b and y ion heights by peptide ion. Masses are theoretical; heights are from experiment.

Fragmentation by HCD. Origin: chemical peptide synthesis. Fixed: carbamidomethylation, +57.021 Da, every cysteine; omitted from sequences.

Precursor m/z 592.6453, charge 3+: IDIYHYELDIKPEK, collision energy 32
147.113 54 y1+
187.108 6 y3++
229.118 44 b2+
276.155 7 y2+
307.697 13 y5++
342.202 9 b3+
373.208 100 y3+
421.753 11 y7++
467.719 4 b7++
501.303 28 y4+
614.387 13 y5+
636.335 19 y10++
642.325 4 b5+
702.364 4 b11++
717.867 30 y11++
774.409 14 y12++
831.922 23 y13++
842.498 8 y7+
934.430 16 b7+
971.541 7 y8+
1047.515 2 b8+
1134.604 21 y9+
1162.542 14 b9+
1271.663 4 y10+

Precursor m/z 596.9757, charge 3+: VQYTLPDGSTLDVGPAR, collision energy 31
172.108 5 y3++
175.119 43 y1+
228.134 87 b2+
343.209 36 y3+
364.208 10 y7++
391.198 13 b3+
400.230 100 y4+
458.248 7 y9++
492.245 14 b4+
499.299 69 y5+
544.273 8 y11++
592.799 3 y12++
605.329 31 b5+
614.326 95 y6+
702.382 10 b6+
727.410 27 y7+
781.396 2 y15++
817.409 11 b7+
828.457 6 y8+
874.430 5 b8+
915.489 1 y9+
961.463 1 b9+
1062.510 2 b10+
1087.538 11 y11+
1184.591 4 y12+
1297.675 1 y13+

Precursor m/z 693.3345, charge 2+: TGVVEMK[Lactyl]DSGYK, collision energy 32
147.113 74 y1+
159.076 44 b2+
258.145 100 b3+
310.176 4 y2+
357.213 10 b4+
367.198 10 y3+
450.710 3 y7++
454.230 32 y4+
466.723 3 b8++
486.256 5 b5+
564.766 11 y9++
569.257 23 y5+
614.300 7 y10++
769.373 30 y6+
900.413 33 y7+
1019.471 7 b9+
1029.456 39 y8+
1076.493 1 b10+
1128.524 66 y9+
1227.593 1 y10+
1284.614 3 y11+

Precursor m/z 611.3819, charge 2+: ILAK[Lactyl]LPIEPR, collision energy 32
175.119 48 y1+
227.175 25 b2+
272.172 27 y2+
298.213 4 b3+
306.179 5 y5++
401.214 1 y3+
498.329 10 b4+
514.298 1 y4+
524.326 1 b9++
611.351 100 y5+
724.435 21 y6+
924.551 10 y7+
995.588 21 y8+
1108.672 2 y9+

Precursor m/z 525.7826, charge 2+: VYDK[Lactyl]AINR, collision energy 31
175.119 13 y1+
263.139 15 b2+
289.162 14 y2+
337.203 3 y5++
378.166 5 b3+
394.717 3 y6++
402.246 18 y3+
473.283 39 y4+
476.248 10 y7++
578.282 1 b4+
649.319 2 b5+
673.399 36 y5+
788.426 100 y6+
951.489 28 y7+

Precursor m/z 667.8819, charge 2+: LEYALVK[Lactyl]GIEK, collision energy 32
147.113 45 y1+
243.134 100 b2+
276.155 8 y2+
389.239 3 y3+
406.197 21 b3+
429.768 2 y7++
446.261 43 y4+
465.287 4 y8++
477.234 17 b4+
530.308 24 b9++
546.819 1 y9++
590.318 2 b5+
646.377 62 y5+
689.387 1 b6+
745.445 41 y6+
858.529 46 y7+
889.503 1 b7+
929.567 59 y8+
946.524 2 b8+
1092.630 55 y9+

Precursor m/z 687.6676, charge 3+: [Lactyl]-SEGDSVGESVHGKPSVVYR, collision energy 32
160.060 18 b1+
175.119 14 y1+
289.103 23 b2+
338.182 3 y2+
346.124 13 b3+
360.706 4 y6++
437.251 3 y3+
453.264 2 y8++
461.151 11 b4+
521.793 21 y9++
536.319 3 y4+
548.183 9 b5+
571.327 4 y10++
614.844 10 y11++
623.351 7 y5+
647.252 1 b6+
679.365 12 y12++
704.273 1 b7+
707.875 100 y13++
720.404 40 y6+
757.410 31 y14++
800.926 44 y15++
848.499 9 y7+
858.439 20 y16++
862.410 2 b17++
886.950 51 y17++
905.520 32 y8+
951.471 6 y18++
1042.579 19 y9+
1141.648 1 y10+
1156.475 1 b11+
1228.680 1 y11+
1341.592 1 b13+
1414.744 1 y13+

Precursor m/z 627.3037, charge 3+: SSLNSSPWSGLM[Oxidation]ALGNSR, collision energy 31
175.071 27 b2+
175.119 100 y1+
262.151 15 y2+
273.653 4 y5++
288.155 2 b3+
376.194 4 y3+
382.690 9 y7++
402.198 4 b4+
433.215 70 y4+
439.232 12 y8++
467.742 5 y9++
489.230 8 b5+
546.299 46 y5+
604.298 11 y11++
617.337 55 y6+
652.824 26 y12++
764.372 43 y7+
853.420 4 y16++
877.456 5 y8+
934.477 8 y9+
946.427 9 b9+
1003.448 7 b10+
1021.510 23 y10+
1116.532 2 b11+
1304.642 1 y12+
1334.604 4 b13+

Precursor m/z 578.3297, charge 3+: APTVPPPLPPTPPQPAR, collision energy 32
169.097 3 b2+
175.119 100 y1+
270.145 5 b3+
284.664 4 y5++
333.190 20 y6++
343.209 4 y3+
369.213 3 b4+
466.266 5 b5+
471.267 1 y4+
480.767 36 y9++
568.320 7 y5+
634.362 2 y12++
665.373 17 y6+
682.888 3 y13++
766.421 1 y7+
773.456 13 b8+
863.473 12 y8+
960.526 4 y9+
1068.609 1 b11+
1073.610 1 y10+
1170.663 1 y11+

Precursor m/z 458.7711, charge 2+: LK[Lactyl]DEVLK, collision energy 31
147.113 75 y1+
260.197 44 y2+
314.207 40 b2+
329.176 1 b5++
359.265 13 y3+
385.718 1 b6++
402.229 16 y6++
429.234 14 b3+
488.308 12 y4+
558.277 21 b4+
603.335 100 y5+
657.345 14 b5+
770.429 1 b6+
803.451 99 y6+